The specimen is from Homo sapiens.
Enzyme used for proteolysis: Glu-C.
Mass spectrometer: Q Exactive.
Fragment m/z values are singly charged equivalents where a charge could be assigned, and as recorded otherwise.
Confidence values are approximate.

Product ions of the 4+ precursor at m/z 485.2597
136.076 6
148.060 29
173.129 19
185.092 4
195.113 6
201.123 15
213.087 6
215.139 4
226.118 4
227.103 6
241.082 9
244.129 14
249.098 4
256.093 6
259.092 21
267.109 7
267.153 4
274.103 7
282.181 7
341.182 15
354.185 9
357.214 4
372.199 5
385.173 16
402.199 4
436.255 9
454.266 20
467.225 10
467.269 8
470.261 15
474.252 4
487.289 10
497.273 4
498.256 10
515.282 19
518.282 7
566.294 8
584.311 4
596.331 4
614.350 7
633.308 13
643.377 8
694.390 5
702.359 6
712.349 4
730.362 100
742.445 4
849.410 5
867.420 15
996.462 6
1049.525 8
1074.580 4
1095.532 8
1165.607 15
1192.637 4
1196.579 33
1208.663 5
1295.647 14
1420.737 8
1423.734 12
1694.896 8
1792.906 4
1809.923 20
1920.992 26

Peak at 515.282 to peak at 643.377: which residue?
The residue matching the gap of 128.095 is lysine (K), residue mass 128.095.

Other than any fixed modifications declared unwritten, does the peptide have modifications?
None.

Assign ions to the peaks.
148.06 is y1, 518.28 is y4, 633.31 is y5, 730.36 is y6, 867.42 is y7, 996.46 is y8, 1095.53 is y9, 1196.58 is y10, 1295.65 is y11, 1423.73 is y12, 1694.90 is y15, 1809.92 is y16, 244.13 is b2, 402.20 is b4, 515.28 is b5, 643.38 is b6, 742.45 is b7, 1208.66 is b11, 1420.74 is b13, 474.25 is b13+++, 259.09 is y2-H2O, 712.35 is y6-H2O, 849.41 is y7-H2O, 1792.91 is y16-NH3, 226.12 is b2-H2O, 227.10 is b2-NH3, 385.17 is b4-NH3, 497.27 is b5-H2O, 498.26 is b5-NH3, 702.36 is b13-NH3++, 487.29 is a5, 173.13 is int(VT-CO), 185.09 is int(PD-CO), 201.12 is int(VT), 213.09 is int(PD), 249.10 is int(EH-H2O), 256.09 is int(DTG-H2O), 267.11 is int(EH), 274.10 is int(DTG), 341.18 is int(PDK), 357.21 is int(DKL), 454.27 is int(PDKL), 467.23 is int(TVEH)

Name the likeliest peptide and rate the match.
  KDTGIKVTVEHPDKLEE, high

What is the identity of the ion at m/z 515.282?
Assignment for m/z 515.282: b5, i.e. the first 5 residues (KDTGI), charge 1+.

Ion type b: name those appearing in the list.
b2, b4, b5, b6, b7, b11 and b13.

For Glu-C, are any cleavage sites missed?
The enzyme failed to cut after E10 and E16, giving a count of 2.